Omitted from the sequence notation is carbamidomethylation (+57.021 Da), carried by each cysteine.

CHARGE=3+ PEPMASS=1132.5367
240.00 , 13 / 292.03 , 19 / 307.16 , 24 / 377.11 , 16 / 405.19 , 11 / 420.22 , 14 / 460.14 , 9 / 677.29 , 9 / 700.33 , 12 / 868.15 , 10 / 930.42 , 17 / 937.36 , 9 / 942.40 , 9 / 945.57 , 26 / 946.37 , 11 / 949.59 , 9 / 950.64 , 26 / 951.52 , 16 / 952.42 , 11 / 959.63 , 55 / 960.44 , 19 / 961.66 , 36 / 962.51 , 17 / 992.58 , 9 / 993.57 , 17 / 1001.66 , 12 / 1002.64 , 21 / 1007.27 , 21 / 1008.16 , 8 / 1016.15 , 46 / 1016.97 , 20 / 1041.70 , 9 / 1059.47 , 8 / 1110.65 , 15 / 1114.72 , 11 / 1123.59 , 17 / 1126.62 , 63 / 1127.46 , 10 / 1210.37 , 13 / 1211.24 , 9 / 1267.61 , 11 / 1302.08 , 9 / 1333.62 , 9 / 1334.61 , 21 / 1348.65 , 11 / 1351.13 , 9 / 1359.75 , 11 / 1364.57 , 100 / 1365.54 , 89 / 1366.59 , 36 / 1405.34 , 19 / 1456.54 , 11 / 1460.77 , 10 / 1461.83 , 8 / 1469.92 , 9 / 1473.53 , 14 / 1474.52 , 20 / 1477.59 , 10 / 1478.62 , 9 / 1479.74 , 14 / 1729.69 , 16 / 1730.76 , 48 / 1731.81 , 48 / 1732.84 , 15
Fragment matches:
1364.57,y12
1365.54,y12+i
1126.62,precursor-18^3
959.63,b16^2
1016.15,b17^2
961.66,y17^2
950.64,b16-18^2
307.16,y2
1405.34,y24^2
1123.59,y9
420.22,y3
1473.53,b12
1210.37,y21^2 or y10
700.33,b6
1267.61,y11
1456.54,b12-17
1359.75,b24^2
1477.59,y13
937.36,y24^3
1041.70,y18^2
1478.62,y13+i
677.29,y5
992.58,y8
949.59,b25^3
What it could be:
1. EAEKQNYLAEHCPPLHIPGSMSEVQELCK isolated at M+1	fairly confident, 90%
PTMs: only the fixed ones | Share of listed intensity explained: 49% | Bond coverage: 13 of 28 | Organism: Homo sapiens | Observed mass: 3394.588 Da (M+1 peak) | Order taken from the database: E1-Q5, Y7-H11, P13-H16, G19-S20, S22-V24, C28-K29

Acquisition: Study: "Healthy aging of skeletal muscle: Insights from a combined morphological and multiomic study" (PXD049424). The material is from Homo sapiens. Digestion was done with trypsin. Peptides were fragmented with HCD and the spectra were recorded on Orbitrap Fusion Lumos. Expect fragment mass errors of up to 0.5 m/z.